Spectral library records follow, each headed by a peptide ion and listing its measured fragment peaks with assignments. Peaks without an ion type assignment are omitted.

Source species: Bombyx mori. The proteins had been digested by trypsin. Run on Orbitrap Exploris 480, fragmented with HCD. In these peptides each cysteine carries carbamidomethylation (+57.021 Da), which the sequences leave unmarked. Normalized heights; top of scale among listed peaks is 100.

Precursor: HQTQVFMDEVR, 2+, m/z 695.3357
	175.119 29 y1
	248.115 9 b2-H2O
	249.099 36 b2-NH3
	266.125 58 b2
	274.188 25 y2
	340.163 7 int(QTQ-H2O)
	358.175 7 int(QTQ)
	367.173 6 b3
	403.232 19 y3
	594.304 6 b5
	617.801 6 y10-H2O++
	649.299 11 y5
	686.326 16 p-H2O++
	796.368 31 y6
	895.437 20 y7
	1006.469 7 y8-NH3
	1023.494 22 y8
	1106.530 10 y9-H2O
	1124.544 100 y9
	1234.589 6 y10-H2O
	1235.580 11 y10-NH3
	1252.604 36 y10
Match probability: 99%

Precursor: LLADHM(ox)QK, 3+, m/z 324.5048
	110.072 99 H immonium
	129.103 100 y1-H2O
	130.087 34 y1-NH3
	147.113 43 y1
	199.181 45 a2
	248.138 19 y4-CH4SO++
	257.162 7 y2-H2O
	258.146 11 y2-NH3
	280.138 35 y4++
	305.651 14 y5-CH4SO++
	337.651 20 y5++
	341.171 31 y6-CH4SO++
	358.212 15 y3-CH4SO
	364.165 9 y6-H2O++
	373.169 40 y6++
	397.713 15 y7-CH4SO++
	422.208 21 y3
	429.712 12 y7++
	495.269 18 y4-CH4SO
	559.266 21 y4
	610.296 20 y5-CH4SO
	674.292 20 y5
	681.333 25 y6-CH4SO
	745.330 20 y6
Match probability: 99%

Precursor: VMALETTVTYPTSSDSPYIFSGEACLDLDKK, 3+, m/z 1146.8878
	237.124 14 int(TY-CO)
	243.135 14 int(LE)
	261.124 14 int(YP)
	265.119 7 int(TY)
	275.209 48 y2
	302.154 100 b3
	314.170 16 int(ALE)
	316.170 13 int(MAL)
	387.244 14 a4
	390.237 15 y3
	415.239 17 b4
	445.214 20 int(MALE)
	488.200 34 int(PTSSD)
	503.322 23 y4
	516.290 9 a5
	544.283 17 b5
	575.232 21 int(PTSSDS)
	618.354 17 y5
	627.322 12 b6-H2O
	645.330 8 b6
	728.367 20 b7-H2O
	731.435 10 y6
	746.378 7 b7
	827.436 10 b8-H2O
	878.441 7 y15++
	891.463 18 y7
	928.484 9 b9-H2O
	962.503 22 y8
	1091.543 11 y9
	1156.546 11 y21-H2O++
	1165.545 72 y21++
	1235.598 49 y11
	1247.077 22 y22++
	1297.601 15 y23++
	1382.670 75 y12
	1495.750 21 y13
	1658.816 8 y14
	1755.879 48 y15
	1842.906 26 y16
	1957.931 10 y17
	2044.954 9 y18
	2330.080 32 y21
Match probability: 99%

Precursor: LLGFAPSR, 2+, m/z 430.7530
	120.081 16 F immonium
	175.119 12 y1
	199.181 58 a2
	227.176 13 b2
	284.198 3 b3
	342.180 14 y3-NH3
	359.205 12 y3
	577.314 9 y5
	634.332 100 y6
	747.417 16 y7
Match probability: 95%